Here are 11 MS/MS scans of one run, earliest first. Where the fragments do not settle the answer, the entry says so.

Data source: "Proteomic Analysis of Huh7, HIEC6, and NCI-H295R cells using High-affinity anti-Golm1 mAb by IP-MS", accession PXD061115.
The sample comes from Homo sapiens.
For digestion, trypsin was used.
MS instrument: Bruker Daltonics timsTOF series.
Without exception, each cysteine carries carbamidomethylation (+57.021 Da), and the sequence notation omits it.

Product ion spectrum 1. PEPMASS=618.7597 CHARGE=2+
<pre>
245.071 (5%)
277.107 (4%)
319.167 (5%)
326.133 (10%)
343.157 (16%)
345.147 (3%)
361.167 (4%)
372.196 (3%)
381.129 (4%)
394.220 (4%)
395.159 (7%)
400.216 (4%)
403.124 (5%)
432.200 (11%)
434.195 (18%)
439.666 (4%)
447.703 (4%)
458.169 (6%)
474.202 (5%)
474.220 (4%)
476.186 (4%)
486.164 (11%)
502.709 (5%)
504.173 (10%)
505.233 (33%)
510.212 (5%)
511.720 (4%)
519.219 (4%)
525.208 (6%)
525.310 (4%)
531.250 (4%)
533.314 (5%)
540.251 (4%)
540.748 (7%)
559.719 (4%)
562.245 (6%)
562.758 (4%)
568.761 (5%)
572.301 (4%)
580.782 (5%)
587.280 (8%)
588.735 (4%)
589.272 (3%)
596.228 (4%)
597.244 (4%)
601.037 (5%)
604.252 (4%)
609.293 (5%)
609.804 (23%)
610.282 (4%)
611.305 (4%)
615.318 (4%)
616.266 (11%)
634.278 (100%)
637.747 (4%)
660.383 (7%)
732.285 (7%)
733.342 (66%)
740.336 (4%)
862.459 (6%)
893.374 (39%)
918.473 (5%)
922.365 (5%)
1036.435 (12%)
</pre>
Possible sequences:
#1 EAE(me)CVEADSGR (favoured, 80%)
#2 E(me)AECVEADSGR (outside chance, 10%)
The peaks do not settle the modification site.
Ion assignments (first sequence): 319.167 y3, 434.195 y4, 505.233 y5, 634.278 y6, 733.342 y7, 893.374 y8, 1036.435 y9, 504.173 b4, 732.285 b6, 616.266 y6-H2O, 510.212 y9-NH3++, 326.133 b3-H2O, 486.164 b4-H2O, 474.202 int. AE(me)CV

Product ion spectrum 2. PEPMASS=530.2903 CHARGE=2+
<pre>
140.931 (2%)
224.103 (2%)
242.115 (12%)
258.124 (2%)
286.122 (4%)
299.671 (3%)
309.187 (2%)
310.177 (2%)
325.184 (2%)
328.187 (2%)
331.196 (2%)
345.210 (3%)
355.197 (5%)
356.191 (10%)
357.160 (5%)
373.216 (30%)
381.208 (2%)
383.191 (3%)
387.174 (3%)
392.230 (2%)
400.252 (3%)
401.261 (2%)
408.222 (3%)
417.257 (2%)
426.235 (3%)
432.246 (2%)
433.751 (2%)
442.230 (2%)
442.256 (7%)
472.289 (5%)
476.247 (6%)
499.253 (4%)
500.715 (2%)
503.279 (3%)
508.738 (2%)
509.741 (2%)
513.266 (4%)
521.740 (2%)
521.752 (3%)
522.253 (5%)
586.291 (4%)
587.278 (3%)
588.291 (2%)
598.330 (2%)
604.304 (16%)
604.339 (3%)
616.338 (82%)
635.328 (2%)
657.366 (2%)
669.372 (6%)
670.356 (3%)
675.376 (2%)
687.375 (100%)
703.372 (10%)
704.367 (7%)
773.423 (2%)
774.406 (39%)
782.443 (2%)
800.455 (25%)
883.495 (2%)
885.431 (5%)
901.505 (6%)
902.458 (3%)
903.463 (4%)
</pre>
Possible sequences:
#1 ASTLASGVPSR(me) (probable, 85%)
Modifications: methylation on R11
Formula: C44H78N14O16
Explained intensity: 63%
Ion assignments: 373.216 y3, 472.289 y4, 616.338 y6, 800.455 y8, 901.505 y9, 588.291 b7, 687.375 b8, 356.191 y3-NH3, 598.330 y6-H2O, 299.671 y6-H2O++, 669.372 y7-H2O, 670.356 y7-NH3, 782.443 y8-H2O, 883.495 y9-H2O, 442.256 y9-H2O++, 242.115 b3-H2O, 355.197 b4-H2O, 426.235 b5-H2O, 513.266 b6-H2O

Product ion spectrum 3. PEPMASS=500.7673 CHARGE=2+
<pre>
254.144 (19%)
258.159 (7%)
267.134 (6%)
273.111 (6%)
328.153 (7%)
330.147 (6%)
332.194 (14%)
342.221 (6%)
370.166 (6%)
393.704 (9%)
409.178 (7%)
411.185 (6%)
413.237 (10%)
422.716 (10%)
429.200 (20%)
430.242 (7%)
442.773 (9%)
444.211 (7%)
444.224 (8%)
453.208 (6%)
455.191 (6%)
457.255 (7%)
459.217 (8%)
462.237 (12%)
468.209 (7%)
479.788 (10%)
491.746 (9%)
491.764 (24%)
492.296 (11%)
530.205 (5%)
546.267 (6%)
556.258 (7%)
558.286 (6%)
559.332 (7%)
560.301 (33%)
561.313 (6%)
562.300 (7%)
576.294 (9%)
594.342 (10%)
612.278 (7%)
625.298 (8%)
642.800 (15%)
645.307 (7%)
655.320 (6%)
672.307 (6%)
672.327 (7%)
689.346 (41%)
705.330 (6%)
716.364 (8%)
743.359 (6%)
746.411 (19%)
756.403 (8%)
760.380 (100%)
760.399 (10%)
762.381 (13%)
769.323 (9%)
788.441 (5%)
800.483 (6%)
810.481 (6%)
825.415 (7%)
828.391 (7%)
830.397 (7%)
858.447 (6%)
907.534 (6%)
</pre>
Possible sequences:
#1 (+26)-LTAEVENAK (probable, 85%)
Modifications: an acetaldehyde adduct on the N-terminus
Explained intensity: 36%
Ion assignments: 332.194 y3, 560.301 y5, 689.346 y6, 760.380 y7, 444.211 y4-NH3, 672.327 y6-NH3, 743.359 y7-NH3, 491.764 p-H2O++, 429.200 int. AEVE

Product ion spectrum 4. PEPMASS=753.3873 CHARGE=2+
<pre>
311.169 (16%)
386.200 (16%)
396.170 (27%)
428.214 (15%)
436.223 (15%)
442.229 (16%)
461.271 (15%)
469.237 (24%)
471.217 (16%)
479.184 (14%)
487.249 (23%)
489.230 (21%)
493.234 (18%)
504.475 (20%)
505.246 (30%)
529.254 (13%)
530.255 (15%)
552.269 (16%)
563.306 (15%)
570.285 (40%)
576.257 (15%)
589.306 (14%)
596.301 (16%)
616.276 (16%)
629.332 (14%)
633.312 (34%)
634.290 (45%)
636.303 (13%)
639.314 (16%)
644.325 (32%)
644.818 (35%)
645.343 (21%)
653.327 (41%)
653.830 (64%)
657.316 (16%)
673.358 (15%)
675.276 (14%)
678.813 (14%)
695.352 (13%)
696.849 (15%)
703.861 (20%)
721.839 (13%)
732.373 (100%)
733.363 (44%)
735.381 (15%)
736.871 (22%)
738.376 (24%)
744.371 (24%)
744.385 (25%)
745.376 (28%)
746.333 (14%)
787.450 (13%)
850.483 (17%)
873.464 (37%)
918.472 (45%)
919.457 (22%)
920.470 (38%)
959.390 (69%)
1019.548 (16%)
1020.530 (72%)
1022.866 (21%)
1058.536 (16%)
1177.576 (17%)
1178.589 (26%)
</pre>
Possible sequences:
#1 VTQGTTSVVQS(-h2o)FNR (probable, 90%)
Modifications: dehydration on S11
Formula: C64H104N20O22
Explained intensity: 43%
Ion assignments: 436.223 y3, 505.246 y4, 633.312 y5, 732.373 y6, 918.472 y8, 1177.576 y11, 589.306 y11++, 653.327 y12++, 703.861 y13++, 386.200 b4, 487.249 b5, 873.464 b9, 616.276 y5-NH3, 552.269 y10-NH3++, 644.325 y12-H2O++, 644.818 y12-NH3++, 695.352 y13-NH3++, 311.169 b3-H2O, 469.237 b5-H2O, 570.285 b6-H2O, 657.316 b7-H2O, 744.385 p-H2O++, 653.830 y12++ iso1

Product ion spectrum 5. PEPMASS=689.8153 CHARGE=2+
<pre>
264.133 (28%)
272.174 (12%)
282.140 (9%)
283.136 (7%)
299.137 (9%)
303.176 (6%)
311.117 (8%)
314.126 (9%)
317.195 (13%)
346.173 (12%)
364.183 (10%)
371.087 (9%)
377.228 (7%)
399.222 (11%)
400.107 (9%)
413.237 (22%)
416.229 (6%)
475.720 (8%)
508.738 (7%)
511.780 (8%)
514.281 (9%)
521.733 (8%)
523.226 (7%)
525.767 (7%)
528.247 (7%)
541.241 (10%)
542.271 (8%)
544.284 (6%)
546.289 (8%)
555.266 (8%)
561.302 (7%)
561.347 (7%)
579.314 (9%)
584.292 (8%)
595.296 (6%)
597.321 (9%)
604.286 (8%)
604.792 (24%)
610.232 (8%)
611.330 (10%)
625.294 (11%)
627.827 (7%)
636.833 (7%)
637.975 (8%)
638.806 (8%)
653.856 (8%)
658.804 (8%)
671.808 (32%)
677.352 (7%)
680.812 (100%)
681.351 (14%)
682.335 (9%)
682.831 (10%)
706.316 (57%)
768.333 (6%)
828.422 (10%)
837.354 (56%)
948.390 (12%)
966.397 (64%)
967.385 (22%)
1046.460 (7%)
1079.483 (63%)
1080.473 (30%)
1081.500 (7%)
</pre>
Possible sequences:
#1 (ac)-EKLEMEMEAAR (favoured, 75%)
#2 EK(ac)LEMEMEAAR (outside chance, 10%)
The peaks do not settle the modification site.
Ion assignments (first sequence): 317.195 y3, 706.316 y6, 837.354 y7, 966.397 y8, 1079.483 y9, 604.286 y10++, 413.237 b3, 948.390 y8-H2O, 282.140 b2-H2O, 680.812 p-H2O++

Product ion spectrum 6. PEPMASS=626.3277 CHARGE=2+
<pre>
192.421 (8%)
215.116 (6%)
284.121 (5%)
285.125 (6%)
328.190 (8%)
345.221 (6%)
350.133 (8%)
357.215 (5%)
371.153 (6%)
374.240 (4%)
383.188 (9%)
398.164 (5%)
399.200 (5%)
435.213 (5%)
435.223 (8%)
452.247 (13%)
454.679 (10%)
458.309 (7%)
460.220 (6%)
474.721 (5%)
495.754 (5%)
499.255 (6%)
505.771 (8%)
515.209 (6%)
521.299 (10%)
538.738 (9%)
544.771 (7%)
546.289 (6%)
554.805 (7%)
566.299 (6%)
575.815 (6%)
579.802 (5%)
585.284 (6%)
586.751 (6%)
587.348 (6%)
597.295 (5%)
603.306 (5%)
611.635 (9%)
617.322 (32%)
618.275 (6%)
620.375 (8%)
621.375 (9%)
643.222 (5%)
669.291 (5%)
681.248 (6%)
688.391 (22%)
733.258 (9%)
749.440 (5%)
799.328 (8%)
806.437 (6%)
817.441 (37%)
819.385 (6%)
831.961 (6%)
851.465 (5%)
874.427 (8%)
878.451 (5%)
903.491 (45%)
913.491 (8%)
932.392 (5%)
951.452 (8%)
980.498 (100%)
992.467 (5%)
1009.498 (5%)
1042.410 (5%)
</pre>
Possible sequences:
#1 (ac)-TKYETELGLR (favoured, 80%)
Ion assignments: 345.221 y3, 458.309 y4, 587.348 y5, 688.391 y6, 817.441 y7, 980.498 y8, 554.805 y9++, 435.223 b3, 546.289 y9-NH3++, 617.322 p-H2O++

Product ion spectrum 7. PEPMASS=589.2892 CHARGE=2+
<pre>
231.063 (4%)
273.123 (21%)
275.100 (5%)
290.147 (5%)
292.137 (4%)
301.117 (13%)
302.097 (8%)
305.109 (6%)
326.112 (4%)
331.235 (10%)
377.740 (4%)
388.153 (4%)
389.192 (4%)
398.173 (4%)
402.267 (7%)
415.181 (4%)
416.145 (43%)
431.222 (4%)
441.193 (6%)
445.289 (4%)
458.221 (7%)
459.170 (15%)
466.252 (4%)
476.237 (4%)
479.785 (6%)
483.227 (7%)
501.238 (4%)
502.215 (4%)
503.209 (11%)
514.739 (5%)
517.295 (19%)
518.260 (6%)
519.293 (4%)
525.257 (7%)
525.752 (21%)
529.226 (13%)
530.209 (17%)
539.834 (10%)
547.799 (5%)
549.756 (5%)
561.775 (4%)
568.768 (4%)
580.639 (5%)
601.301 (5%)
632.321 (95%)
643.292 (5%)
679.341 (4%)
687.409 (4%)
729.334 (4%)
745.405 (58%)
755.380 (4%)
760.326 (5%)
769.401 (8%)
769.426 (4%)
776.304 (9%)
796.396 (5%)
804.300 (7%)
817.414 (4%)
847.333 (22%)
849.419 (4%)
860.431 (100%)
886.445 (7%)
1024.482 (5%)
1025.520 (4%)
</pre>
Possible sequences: no reliable match

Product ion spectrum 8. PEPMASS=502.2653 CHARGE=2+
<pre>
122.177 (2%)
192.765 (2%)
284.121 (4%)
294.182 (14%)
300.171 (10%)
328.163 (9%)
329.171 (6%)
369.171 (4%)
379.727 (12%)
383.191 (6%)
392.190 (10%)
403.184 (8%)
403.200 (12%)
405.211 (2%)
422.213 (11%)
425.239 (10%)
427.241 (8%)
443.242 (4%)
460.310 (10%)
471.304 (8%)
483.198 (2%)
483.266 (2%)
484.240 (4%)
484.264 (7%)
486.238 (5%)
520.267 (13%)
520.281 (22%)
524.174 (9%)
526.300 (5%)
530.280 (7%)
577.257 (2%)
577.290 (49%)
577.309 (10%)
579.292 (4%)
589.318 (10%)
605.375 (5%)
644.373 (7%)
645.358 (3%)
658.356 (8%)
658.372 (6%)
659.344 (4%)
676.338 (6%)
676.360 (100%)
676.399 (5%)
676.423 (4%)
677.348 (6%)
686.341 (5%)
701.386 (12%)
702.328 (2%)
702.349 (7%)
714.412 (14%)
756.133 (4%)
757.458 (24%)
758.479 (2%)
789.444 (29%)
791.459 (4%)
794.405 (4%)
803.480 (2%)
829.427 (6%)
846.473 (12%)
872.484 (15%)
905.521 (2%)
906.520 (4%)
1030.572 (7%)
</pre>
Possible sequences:
#1 (+26)-MGIVGPEFK (probable, 85%)
Modifications: an acetaldehyde adduct on the N-terminus
Explained intensity: 46%
Ion assignments: 294.182 y2, 520.281 y4, 577.290 y5, 676.360 y6, 789.444 y7, 846.473 y8, 328.163 b3, 427.241 b4, 484.264 b5, 405.211 y3-H2O, 658.356 y6-H2O, 659.344 y6-NH3, 300.171 a3, 383.191 int. VGPE

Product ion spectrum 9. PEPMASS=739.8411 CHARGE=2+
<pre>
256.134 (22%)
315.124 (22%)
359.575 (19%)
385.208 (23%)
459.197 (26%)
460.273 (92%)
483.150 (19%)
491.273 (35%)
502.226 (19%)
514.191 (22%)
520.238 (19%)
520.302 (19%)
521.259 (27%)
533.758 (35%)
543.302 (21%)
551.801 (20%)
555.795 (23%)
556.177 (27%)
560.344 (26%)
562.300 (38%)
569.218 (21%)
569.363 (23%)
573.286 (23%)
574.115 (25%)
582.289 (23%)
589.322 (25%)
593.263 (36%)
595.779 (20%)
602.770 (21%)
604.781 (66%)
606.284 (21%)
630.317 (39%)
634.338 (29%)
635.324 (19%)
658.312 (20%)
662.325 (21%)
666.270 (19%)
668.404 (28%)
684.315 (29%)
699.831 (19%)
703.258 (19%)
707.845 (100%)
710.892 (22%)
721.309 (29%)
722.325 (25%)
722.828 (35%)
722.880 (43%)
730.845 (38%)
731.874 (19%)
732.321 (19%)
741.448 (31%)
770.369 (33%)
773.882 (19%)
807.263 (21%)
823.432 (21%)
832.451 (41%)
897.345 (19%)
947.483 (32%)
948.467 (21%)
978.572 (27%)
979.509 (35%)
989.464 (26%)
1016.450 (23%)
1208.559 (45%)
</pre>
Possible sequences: not identified

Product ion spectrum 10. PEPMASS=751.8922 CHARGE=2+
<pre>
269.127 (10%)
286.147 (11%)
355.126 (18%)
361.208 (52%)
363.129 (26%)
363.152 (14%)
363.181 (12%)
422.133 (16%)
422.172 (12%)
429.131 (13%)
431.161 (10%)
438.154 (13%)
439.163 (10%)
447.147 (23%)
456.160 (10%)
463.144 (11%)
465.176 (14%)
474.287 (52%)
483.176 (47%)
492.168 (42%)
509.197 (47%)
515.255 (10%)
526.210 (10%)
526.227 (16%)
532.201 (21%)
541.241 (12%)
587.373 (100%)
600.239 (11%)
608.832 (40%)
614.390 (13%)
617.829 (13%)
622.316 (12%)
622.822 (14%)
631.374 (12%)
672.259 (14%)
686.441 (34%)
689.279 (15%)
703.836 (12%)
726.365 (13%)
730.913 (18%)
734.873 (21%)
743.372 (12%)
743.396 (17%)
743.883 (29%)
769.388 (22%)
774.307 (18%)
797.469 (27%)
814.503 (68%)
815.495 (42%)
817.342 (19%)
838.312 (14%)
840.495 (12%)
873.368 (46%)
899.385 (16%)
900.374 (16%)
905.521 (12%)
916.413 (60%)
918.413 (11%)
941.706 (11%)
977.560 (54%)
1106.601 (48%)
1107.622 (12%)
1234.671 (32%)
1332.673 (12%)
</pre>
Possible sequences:
#1 (+26)-QNQEYQVLLDVK (favoured, 80%)
Ion assignments: 361.208 y3, 474.287 y4, 587.373 y5, 686.441 y6, 814.503 y7, 977.560 y8, 1106.601 y9, 1234.671 y10, 617.829 y10++, 269.127 b2, 526.227 b4, 689.279 b5, 817.342 b6, 916.413 b7, 797.469 y7-NH3, 608.832 y10-H2O++, 509.197 b4-NH3, 672.259 b5-NH3, 899.385 b7-NH3, 743.372 p-NH3++

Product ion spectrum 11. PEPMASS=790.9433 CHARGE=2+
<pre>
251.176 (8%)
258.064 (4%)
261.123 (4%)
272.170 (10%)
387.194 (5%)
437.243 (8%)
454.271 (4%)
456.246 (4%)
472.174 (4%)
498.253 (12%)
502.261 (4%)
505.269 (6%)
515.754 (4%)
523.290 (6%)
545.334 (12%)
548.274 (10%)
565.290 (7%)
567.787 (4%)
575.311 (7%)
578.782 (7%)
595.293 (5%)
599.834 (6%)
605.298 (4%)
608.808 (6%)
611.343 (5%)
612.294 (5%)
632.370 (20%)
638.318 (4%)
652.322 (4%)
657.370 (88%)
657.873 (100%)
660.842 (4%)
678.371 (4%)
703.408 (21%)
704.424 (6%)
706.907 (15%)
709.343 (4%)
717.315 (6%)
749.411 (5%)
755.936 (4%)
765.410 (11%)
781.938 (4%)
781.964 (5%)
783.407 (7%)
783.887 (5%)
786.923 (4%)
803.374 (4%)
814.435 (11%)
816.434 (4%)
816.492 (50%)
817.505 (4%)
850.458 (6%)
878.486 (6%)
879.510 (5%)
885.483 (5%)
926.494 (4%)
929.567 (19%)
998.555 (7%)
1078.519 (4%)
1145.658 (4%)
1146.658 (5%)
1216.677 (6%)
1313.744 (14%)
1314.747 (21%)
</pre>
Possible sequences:
#1 APVPASELLASGVLSR(me) (probable, 85%)
Modifications: methylation on R16
Formula: C70H121N19O22
Explained intensity: 65%
Ion assignments: 545.334 y5, 632.370 y6, 703.408 y7, 816.492 y8, 929.567 y9, 1145.658 y11, 1216.677 y12, 1313.744 y13, 657.370 y13++, 706.907 y14++, 523.290 b6, 652.322 b7, 765.410 b8, 878.486 b9, 599.834 y12-H2O++, 505.269 b6-H2O, 781.938 p-H2O++, 498.253 int. PASEL, 657.873 y13++ iso1, 1146.658 y11 iso1, 1314.747 y13 iso1